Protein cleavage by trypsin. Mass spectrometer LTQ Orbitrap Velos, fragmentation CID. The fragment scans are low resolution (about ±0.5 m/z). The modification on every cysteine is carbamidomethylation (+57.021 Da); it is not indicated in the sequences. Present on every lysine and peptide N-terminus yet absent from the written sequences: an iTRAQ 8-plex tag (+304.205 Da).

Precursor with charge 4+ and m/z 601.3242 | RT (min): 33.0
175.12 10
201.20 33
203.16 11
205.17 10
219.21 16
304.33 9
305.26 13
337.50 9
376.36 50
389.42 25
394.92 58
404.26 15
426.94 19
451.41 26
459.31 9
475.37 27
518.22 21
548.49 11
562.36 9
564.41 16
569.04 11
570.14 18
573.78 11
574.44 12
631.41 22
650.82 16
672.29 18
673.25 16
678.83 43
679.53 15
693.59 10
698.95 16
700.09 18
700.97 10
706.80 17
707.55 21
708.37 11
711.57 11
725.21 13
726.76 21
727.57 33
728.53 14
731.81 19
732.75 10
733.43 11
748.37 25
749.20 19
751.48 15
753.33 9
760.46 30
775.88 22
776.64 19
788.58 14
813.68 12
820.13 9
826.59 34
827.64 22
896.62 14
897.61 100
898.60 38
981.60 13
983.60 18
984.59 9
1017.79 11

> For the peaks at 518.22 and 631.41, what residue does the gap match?
Observed difference: 113.19. Matching residue: leucine or isoleucine (L/I). Residue mass: 113.08.

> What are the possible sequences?
RM[+15.9949]EDETQKELETLR (99%)

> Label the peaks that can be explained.
* 175.12 = y1
* 389.42 = y3
* 426.94 = b4++
* 518.22 = y4
* 631.41 = y5
* 711.57 = y9++
* 760.46 = y6
* 775.88 = y10++
* 981.60 = b5

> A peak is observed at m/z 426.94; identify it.
What appears at m/z 426.94 is b4++, namely the first 4 residues (RMED), charge 2+.

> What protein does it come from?
Isoform 2 of Phosphatidylinositol transfer protein beta isoform (Pitpnb, P53812-2, Rattus norvegicus), residues 245 to 258 (shared; other genes: 1).